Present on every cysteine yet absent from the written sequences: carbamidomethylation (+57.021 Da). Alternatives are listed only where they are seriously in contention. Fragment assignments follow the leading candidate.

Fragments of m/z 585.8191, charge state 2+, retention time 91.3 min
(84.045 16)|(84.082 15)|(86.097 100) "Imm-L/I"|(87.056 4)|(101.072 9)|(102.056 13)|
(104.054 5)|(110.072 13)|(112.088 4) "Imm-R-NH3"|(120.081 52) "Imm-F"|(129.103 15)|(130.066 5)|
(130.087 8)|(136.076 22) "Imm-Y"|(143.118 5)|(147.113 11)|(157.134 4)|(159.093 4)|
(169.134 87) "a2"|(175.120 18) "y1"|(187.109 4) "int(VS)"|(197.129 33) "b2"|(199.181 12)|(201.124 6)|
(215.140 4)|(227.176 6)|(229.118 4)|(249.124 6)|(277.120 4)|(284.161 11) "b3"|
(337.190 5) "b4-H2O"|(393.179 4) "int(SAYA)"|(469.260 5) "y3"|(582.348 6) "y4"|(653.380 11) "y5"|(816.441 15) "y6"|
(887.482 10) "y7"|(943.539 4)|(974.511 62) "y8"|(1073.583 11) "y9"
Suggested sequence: PVSAYALFFR (confident)
PTMs: none | Molecular formula: C58H83N13O13 | Mass error: +0.3 ppm | Backbone bonds with an ion: 8 of 9 | Measured neutral mass: 1169.624 Da | Order not fixed by the main ion series: none

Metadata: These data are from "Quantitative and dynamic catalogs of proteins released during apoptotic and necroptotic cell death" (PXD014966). The sample under study is from Homo sapiens. Digest: trypsin. MS/MS fragmentation: HCD.